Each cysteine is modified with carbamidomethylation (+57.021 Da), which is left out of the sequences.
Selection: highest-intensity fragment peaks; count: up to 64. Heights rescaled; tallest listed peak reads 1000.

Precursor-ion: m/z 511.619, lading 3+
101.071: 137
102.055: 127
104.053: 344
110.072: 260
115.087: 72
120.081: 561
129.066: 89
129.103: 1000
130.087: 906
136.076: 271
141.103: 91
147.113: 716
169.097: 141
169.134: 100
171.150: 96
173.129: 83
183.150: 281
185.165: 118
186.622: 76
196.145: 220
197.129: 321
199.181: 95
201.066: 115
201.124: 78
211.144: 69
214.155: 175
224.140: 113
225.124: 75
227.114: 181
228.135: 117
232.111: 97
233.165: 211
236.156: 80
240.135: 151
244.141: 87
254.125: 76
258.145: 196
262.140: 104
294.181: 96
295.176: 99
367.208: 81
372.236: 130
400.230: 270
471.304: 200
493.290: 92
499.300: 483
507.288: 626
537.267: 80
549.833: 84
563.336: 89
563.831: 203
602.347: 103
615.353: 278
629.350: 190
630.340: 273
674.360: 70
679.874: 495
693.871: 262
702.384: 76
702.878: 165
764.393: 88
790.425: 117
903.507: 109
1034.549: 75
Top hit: SRGVVMLNRIMEK
Confidence: very high
Calculated mass: 1531.8327 Da
Matched intensity: 51%
Bonds covered: 9 of 12
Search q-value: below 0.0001
Species: Mus musculus
Precursor neutral mass: 1531.835 Da
Residues whose order the peaks leave open: S1-R2, G3-V4, N8-R9
Fragment matches: 129.103 y1-H2O, 130.087 y1-NH3, 147.113 y1, 507.288 b9^2, 499.300 b5, 104.053 imm. M, 630.340 b6, 400.230 b4, 693.871 b12^2, 563.831 b10^2, 471.304 a5, 258.145 y2-H2O, 629.350 b11^2, 227.114 b2-NH3, 372.236 a4, 102.055 imm. E, 790.425 y6, 903.507 y7, 602.347 a6, 244.141 b2, 1034.549 y8

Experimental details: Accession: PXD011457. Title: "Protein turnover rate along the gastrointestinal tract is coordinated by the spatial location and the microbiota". Taxon: Mus musculus. Conditions of this sample: fraction: SAX fraction pH 11. Peptides were generated by digestion with trypsin. Fragmentation technique: HCD.